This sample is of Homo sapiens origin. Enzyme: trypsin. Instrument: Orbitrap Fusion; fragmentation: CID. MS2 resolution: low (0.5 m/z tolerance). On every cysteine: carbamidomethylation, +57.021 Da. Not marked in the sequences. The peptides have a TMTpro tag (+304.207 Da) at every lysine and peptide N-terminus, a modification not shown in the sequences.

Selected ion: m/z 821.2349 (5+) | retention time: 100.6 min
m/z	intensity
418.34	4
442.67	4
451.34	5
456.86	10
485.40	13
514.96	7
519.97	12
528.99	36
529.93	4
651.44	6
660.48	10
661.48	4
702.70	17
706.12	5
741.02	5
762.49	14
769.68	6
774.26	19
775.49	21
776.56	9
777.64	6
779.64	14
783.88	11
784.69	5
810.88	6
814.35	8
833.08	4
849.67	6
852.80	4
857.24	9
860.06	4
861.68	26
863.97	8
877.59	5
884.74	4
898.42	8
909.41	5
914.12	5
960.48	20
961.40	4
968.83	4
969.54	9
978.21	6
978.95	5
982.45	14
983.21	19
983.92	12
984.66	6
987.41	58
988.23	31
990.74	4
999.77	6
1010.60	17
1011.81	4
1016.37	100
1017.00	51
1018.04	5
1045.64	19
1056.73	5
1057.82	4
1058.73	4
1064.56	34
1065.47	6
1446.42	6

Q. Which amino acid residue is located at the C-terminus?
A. Residue: lysine (K).

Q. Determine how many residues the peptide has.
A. Residues: 26.

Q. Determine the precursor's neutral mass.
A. It is 4101.138 Da, since (m/z − 1.00728) × 5 gives that value.

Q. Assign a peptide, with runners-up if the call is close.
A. ILEDHGSPAGEIDDEDKDKDETETVK (confidence 99%)

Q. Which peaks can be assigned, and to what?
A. 418.34 (b1) | 451.34 (y1) | 456.86 (b5++) | 485.40 (b6++) | 528.99 (b7++) | 651.44 (y3) | 660.48 (b3) | 661.48 (b3 isotope) | 706.12 (b11++) | 762.49 (b12++ or y4-H2O) | 775.49 (b4) | 776.56 (b4 isotope) | 779.64 (y8++) | 877.59 (b14++) | 898.42 (y15+++) | 960.48 (y17+++) | 969.54 (b6) | 983.92 (y18+++) | 999.77 (b16++) | 1010.60 (y6) | 1016.37 (y19+++) | 1045.64 (y20+++) | 1056.73 (b7) | 1057.82 (b7 isotope) | 1064.56 (y21+++)

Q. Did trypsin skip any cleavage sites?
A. 2 in total, after K17 and K19.

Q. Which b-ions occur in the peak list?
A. b1, b3, b4, b5, b6, b7, b11, b14 and b16.

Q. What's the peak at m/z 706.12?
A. mz=706.12; ion=b11++; description=the first 11 residues (ILEDHGSPAGE), charge 2+